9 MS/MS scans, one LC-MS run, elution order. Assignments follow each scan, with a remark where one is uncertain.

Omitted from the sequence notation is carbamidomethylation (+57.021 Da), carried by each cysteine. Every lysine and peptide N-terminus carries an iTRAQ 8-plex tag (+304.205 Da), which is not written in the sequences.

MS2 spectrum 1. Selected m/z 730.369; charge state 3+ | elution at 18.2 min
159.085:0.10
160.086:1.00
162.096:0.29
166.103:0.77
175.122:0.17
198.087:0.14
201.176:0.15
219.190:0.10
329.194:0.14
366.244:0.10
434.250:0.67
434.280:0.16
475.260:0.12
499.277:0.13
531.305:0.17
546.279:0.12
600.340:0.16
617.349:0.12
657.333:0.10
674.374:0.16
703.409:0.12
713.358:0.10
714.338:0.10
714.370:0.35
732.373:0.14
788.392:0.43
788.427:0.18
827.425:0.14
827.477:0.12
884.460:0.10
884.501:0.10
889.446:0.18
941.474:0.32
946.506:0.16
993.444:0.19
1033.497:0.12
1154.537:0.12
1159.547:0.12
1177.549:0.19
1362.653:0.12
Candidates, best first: not identified
Neutral mass: 2188.085 Da

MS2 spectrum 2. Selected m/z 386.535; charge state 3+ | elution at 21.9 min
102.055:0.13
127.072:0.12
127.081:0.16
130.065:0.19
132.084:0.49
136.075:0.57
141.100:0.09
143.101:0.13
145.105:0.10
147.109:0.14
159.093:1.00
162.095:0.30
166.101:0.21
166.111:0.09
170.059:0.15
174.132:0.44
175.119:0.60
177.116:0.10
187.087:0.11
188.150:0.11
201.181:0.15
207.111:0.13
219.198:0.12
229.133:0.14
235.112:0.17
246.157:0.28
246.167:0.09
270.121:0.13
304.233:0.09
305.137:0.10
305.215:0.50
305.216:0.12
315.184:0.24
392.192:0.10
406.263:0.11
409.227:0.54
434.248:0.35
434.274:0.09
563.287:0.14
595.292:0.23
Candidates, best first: unassigned
Neutral mass: 1156.583 Da

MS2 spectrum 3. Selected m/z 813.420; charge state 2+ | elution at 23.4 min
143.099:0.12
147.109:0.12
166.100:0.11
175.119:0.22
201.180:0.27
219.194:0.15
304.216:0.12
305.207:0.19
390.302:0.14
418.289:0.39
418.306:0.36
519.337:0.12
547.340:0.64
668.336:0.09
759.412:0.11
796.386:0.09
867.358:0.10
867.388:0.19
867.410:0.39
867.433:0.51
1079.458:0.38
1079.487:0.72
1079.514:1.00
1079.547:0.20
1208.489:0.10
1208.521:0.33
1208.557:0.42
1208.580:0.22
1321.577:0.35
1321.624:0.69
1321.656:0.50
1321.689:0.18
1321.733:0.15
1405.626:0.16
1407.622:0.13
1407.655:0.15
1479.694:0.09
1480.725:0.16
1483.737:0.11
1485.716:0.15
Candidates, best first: no peptide assigned
Neutral mass: 1624.825 Da

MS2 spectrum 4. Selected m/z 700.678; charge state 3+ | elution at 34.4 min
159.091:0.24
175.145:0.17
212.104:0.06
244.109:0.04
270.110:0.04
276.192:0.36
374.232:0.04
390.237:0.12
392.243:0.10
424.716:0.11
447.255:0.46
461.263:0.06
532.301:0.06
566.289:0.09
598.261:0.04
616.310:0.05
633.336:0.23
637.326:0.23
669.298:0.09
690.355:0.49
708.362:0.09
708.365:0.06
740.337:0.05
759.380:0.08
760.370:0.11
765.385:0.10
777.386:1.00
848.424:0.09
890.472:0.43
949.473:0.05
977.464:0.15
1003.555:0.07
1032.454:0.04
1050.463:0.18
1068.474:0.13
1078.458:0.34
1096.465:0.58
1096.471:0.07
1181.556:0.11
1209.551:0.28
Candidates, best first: unassigned
Neutral mass: 2099.012 Da

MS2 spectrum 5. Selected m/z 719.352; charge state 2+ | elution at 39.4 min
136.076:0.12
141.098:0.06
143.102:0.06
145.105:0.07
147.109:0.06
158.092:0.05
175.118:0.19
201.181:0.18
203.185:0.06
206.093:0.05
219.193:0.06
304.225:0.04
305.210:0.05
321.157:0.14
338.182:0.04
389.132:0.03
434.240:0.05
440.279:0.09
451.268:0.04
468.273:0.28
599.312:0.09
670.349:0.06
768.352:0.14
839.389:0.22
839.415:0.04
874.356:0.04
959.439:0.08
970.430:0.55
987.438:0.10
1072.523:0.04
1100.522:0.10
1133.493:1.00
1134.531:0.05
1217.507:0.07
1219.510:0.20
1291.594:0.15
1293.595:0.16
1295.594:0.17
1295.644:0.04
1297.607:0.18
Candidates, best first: {"YMNSFQGMR": 0.30}
Neutral mass: 1436.689 Da
Fragment assignments: imm(Y) 136.076 | y1-NH3 158.092 | y1 175.118 | whole tag 305.210 | a1 440.279 | b1 468.273 | b2 599.312 | y7 839.389 | y8 970.430

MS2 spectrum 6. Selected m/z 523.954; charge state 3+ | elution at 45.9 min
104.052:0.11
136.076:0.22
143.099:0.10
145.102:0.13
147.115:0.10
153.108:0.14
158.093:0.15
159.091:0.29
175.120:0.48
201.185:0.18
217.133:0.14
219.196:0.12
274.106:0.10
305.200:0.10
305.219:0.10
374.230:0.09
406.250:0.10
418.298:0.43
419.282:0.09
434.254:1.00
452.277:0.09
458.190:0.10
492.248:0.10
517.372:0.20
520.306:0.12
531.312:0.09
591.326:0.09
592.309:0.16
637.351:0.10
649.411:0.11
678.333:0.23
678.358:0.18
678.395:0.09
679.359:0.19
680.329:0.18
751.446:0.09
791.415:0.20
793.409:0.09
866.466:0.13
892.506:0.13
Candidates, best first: {"EPFTISVWMR": 0.65}
Neutral mass: 1568.840 Da
Fragment assignments: imm(M) 104.052 | y1-NH3 158.093 | imm(W) 159.091 | y1 175.120 | b1 434.254 | y3 492.248 | b2 531.312 | y5 678.333 | y6 791.415 | b5 892.506

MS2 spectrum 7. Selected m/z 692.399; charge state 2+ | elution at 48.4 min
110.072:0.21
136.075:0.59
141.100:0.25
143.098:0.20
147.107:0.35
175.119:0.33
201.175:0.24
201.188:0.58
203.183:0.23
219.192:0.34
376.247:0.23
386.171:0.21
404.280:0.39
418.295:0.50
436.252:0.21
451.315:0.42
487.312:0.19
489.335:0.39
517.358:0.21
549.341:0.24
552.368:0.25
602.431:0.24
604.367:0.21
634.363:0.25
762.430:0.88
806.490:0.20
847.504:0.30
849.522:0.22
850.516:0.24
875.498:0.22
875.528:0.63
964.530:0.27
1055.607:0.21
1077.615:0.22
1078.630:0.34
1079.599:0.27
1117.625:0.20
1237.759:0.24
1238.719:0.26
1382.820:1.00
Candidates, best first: not identified
Neutral mass: 1382.783 Da

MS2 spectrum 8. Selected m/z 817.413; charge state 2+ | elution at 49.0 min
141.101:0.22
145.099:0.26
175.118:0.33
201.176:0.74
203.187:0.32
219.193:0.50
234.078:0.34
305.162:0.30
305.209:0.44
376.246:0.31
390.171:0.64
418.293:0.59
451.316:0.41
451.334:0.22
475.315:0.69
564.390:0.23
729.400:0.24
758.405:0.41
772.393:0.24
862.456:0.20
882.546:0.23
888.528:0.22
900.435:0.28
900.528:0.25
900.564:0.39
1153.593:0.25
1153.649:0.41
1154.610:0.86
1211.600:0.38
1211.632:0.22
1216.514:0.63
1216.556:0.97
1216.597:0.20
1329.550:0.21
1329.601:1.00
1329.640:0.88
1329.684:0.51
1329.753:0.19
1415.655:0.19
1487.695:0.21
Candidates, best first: unidentified
Neutral mass: 1632.811 Da

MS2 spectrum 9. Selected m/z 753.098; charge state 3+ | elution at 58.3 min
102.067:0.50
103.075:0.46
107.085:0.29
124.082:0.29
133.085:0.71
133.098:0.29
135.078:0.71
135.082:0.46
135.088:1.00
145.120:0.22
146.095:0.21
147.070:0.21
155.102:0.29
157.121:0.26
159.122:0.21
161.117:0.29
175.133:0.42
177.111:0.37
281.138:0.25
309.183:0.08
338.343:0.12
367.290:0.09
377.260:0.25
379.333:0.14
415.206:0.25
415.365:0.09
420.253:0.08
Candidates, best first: unassigned
Neutral mass: 2256.272 Da

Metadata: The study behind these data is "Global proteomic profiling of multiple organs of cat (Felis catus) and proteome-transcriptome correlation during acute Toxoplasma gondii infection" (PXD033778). The specimen is from Felis catus. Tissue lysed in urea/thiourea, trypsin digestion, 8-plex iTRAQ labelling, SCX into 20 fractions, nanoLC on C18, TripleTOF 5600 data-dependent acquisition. Digestion was done with trypsin. Acquisition instrument: TripleTOF 5600.